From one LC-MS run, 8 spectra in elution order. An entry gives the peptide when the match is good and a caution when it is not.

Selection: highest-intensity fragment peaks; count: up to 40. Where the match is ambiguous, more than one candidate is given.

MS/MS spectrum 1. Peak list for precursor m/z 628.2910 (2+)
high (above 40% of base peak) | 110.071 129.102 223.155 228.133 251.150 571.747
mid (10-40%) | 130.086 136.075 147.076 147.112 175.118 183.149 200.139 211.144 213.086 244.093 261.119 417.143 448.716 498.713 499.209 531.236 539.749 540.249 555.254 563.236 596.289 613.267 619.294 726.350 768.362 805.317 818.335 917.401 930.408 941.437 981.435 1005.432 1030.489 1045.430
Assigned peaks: imm. H at 110.071 | y1 at 147.076 | a2 at 183.149 | b2 at 211.144 | y2-NH3 at 244.093 | y2 at 261.119 | PDGM[+15.9949] internal at 417.143 | y11-CH4SO(2+) at 539.749 | y11-CH4SO(2+) M+1 at 540.249 | b11(2+) at 555.254 | y11-NH3(2+) at 563.236 | y11(2+) at 571.747 | parent-CH4SO(2+) at 596.289 | y6 at 613.267 | y7 at 726.350 | y9 at 930.408 | y10-CH4SO at 981.435 | y10 at 1045.430
Potential peptides:
  IPDGM[+15.9949]ISGHANQ: 99%
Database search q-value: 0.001

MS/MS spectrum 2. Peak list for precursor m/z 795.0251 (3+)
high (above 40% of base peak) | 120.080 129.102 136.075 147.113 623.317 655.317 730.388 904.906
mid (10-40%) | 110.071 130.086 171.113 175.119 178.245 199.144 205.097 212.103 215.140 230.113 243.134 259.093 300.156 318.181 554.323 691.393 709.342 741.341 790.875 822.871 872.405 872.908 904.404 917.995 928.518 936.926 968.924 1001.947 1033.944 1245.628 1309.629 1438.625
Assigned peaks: imm. F at 120.080 | imm. Y at 136.075 | y1 at 175.119 | b2 at 205.097 | GLE internal at 300.156 | b3 at 318.181 | y10-CH4SO(2+) at 623.317 | y10(2+) at 655.317 | y5 at 691.393 | y12-CH4SO(2+) at 709.342 | y12(2+) at 741.341 | y13-CH4SO(2+) at 790.875 | y13(2+) at 822.871 | y14-CH4SO(2+) at 872.405 | y14-CH4SO(2+) M+1 at 872.908 | y14(2+) at 904.404 | y14(2+) M+1 at 904.906 | y15-CH4SO(2+) at 936.926 | y15(2+) at 968.924 | y10-CH4SO at 1245.628 | y10 at 1309.629
Potential peptides:
  FGLEEYYGDPDKM[+31.9898]DKLM[+15.9949]QR: 85%
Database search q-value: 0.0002

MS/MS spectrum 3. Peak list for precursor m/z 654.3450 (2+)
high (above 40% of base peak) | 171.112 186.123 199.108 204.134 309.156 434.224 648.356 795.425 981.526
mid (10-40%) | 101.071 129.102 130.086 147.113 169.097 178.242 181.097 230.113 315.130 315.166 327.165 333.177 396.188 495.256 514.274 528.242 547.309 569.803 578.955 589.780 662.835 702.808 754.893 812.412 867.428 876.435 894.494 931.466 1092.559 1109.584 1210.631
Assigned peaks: imm. Q at 101.071 | y1-H2O at 129.102 | y1-NH3 at 130.086 | y1 at 147.113 | a2 at 171.112 | b2-H2O at 181.097 | y2-H2O at 186.123 | b2 at 199.108 | y2 at 204.134 | TQ internal at 230.113 | b3-H2O at 309.156 | y3-H2O at 315.166 | b3 at 327.165 | y3 at 333.177 | b4-H2O at 396.188 | y4 at 434.224 | b5-H2O at 495.256 | y5 at 547.309 | y6 at 648.356 | y7 at 795.425 | y8 at 894.494 | y9 at 981.526 | y10-NH3 at 1092.559 | y10 at 1109.584 | y11 at 1210.631
Potential peptides:
  PTQSVFTLTEGK: 99%
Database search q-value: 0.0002

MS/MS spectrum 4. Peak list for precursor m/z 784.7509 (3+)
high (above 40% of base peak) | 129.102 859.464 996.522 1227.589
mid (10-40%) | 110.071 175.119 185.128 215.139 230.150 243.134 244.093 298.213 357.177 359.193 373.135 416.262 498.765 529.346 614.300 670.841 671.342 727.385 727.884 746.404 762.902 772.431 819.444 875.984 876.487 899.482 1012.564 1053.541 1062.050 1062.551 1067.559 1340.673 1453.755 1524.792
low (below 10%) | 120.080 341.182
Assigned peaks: imm. H at 110.071 | y1 at 175.119 | LA internal at 185.128 | EL-CO internal at 215.139 | b2 at 230.150 | EL internal at 243.134 | EN internal at 244.093 | LLA internal at 298.213 | b3-H2O at 341.182 | NEL internal at 357.177 | b3 at 359.193 | ENE internal at 373.135 | y3 at 416.262 | y8(2+) at 498.765 | y4 at 529.346 | y10(2+) at 614.300 | y11(2+) at 670.841 | y11(2+) M+1 at 671.342 | y12(2+) at 727.385 | y12(2+) M+1 at 727.884 | y13(2+) at 762.902 | y6 at 772.431 | y14(2+) at 819.444 | y7 at 859.464 | y15(2+) at 875.984 | y15(2+) M+1 at 876.487 | b8 at 899.482 | y8 at 996.522 | b9 at 1012.564 | y18-NH3(2+) at 1053.541 | y18(2+) at 1062.050 | y18(2+) M+1 at 1062.551 | y9 at 1067.559 | y10 at 1227.589 | y11 at 1340.673 | y12 at 1453.755 | y13 at 1524.792
Potential peptides:
  TKENELLALLC[+57.0215]AHSNEILQR: 99%
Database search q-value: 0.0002

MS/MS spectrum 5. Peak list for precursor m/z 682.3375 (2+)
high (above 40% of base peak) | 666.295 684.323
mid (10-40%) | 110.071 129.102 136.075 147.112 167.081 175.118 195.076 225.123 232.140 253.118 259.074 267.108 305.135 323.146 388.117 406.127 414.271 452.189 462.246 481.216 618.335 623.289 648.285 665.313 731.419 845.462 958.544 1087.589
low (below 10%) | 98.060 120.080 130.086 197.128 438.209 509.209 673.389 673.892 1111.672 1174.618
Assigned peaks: y1 at 175.118 | b2-H2O at 259.074 | b3-H2O at 388.117 | b3 at 406.127 | y3 at 462.246 | y5 at 618.335 | y6 at 731.419 | y7 at 845.462 | y8 at 958.544 | y9 at 1087.589 | y10 at 1174.618
Potential peptides:
  [+42.0106]-M[+15.9949]SELNIGVTWR: 90%
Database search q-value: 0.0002

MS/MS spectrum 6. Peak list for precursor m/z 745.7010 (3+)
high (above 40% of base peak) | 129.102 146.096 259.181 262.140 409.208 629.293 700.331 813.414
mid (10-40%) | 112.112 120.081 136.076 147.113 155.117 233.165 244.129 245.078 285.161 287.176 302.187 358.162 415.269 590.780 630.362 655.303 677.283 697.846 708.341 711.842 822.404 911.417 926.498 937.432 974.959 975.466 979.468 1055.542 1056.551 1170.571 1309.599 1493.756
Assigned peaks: a1 at 112.112 | imm. F at 120.081 | y1-H2O at 129.102 | imm. Y at 136.076 | y1 at 147.113 | y2-H2O at 244.129 | DE internal at 245.078 | a2 at 259.181 | y2 at 262.140 | b2 at 287.176 | DEL internal at 358.162 | y3 at 409.208 | b3 at 415.269 | b9(2+) at 590.780 | y5 at 629.293 | b10(2+) at 655.303 | y6 at 700.331 | b11(2+) at 711.842 | y7 at 813.414 | b6 at 822.404 | y8 at 926.498 | b7 at 937.432 | y16(2+) at 974.959 | y9 at 1055.542 | y9 M+1 at 1056.551 | y10 at 1170.571 | b10 at 1309.599
Potential peptides:
  [+26.0157]-IFKYDEDKDELIAGYFDK: 40%
  [+26.0157]-LFKYDEDKDELIAGYFDK: 40%

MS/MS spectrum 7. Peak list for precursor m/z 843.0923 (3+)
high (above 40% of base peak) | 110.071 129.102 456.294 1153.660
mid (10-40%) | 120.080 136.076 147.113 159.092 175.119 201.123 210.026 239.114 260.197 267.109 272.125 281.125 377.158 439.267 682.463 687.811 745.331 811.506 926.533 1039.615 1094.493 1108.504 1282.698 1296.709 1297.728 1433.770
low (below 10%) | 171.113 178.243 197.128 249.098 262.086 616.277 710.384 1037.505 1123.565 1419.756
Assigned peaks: imm. H at 110.071 | imm. W at 159.092 | y1 at 175.119 | a2 at 239.114 | b2-H2O at 249.098 | b2 at 267.109 | b3-H2O at 377.158 | y4-NH3 at 439.267 | y4 at 456.294 | y6 at 682.463 | b11(2+) at 687.811 | y12(2+) at 710.384 | y7 at 811.506 | y8 at 926.533 | y9 at 1039.615 | b9 at 1108.504 | y10 at 1153.660 | y11 at 1282.698 | y12 at 1419.756
Potential peptides:
  HEQGWVDE[+14.0157]LHENLDELIPAIR: 50%
  HEQGWVDELHE[+14.0157]NLDELIPAIR: 15%
  HEQGWVD[+14.0157]ELHENLDELIPAIR: 15%

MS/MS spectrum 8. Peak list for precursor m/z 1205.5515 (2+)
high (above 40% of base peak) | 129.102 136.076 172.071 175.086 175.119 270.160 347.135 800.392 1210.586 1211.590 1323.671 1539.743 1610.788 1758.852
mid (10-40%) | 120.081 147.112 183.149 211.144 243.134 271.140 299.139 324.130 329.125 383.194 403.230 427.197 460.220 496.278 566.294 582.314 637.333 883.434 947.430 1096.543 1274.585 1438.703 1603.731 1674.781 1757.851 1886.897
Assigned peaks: imm. F at 120.081 | imm. Y at 136.076 | y1 at 175.119 | b3-H2O at 329.125 | b3 at 347.135 | y3 at 403.230 | b4 at 460.220 | y4 at 566.294 | y5 at 637.333 | y6 at 800.392 | y7-CH4SO at 883.434 | y7 at 947.430 | y9-CH4SO at 1096.543 | y10-CH4SO at 1210.586 | y10-CH4SO M+1 at 1211.590 | y10 at 1274.585 | y11-CH4SO at 1323.671 | y12-CH4SO at 1438.703 | y13-CH4SO at 1539.743 | y13 at 1603.731 | y14-CH4SO at 1610.788 | y14 at 1674.781 | y15-CH4SO at 1757.851 | y15-CH4SO M+1 at 1758.852 | y16-CH4SO at 1886.897
Potential peptides:
  GSW[+15.9949]IEFATDINNVM[+15.9949]YAYIDR: 70%

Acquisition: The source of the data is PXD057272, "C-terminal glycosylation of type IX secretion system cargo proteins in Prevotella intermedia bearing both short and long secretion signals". The analysed material came from Prevotella intermedia ATCC 25611 = DSM 20706. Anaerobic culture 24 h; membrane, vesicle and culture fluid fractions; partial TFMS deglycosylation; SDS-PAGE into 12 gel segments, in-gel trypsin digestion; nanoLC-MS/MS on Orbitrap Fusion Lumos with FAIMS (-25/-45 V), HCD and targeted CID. Experimental condition: strain: ATCC 25611; medium: brain-heart infusion and tryptic soy broth with hemin, vitamin K and cysteine; time: 24 h growth. Digest: trypsin. MS/MS acquired on Orbitrap Fusion Lumos.